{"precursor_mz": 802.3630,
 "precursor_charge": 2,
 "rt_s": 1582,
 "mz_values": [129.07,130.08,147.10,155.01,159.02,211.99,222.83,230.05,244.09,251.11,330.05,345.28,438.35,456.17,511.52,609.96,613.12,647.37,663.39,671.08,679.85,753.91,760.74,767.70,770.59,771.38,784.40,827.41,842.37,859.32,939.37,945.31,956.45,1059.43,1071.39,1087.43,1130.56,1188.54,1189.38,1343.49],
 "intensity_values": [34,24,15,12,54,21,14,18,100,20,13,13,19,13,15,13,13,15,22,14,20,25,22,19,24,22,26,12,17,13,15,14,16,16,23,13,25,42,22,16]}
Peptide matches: {"QTWTNNMSNAPDPK": "99%"}
Elemental formula: C67H102N20O24S
Precursor mass error: +1.1 ppm
Intensity explained: 53%
Backbone bonds with an ion: 7 of 13
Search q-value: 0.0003
Ions assigned:
mz,ion
147.10,y1
244.09,y2
456.17,y4
859.32,y8
1087.43,y10
1188.54,y11
230.05,b2
129.07,y1-H2O
842.37,y8-NH3
956.45,y9-NH3
211.99,b2-H2O
613.12,b5-H2O
945.31,b8-H2O
1059.43,b9-H2O
1130.56,b10-H2O
1343.49,b12-NH3
159.02,immonium W
1189.38,y11+i

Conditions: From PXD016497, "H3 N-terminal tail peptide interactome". The sample under study is from Xenopus laevis. Protease for the digest: trypsin. Instrument and fragmentation method: Orbitrap Fusion, HCD. Low-resolution MS/MS; allow 0.5 m/z on fragment masses.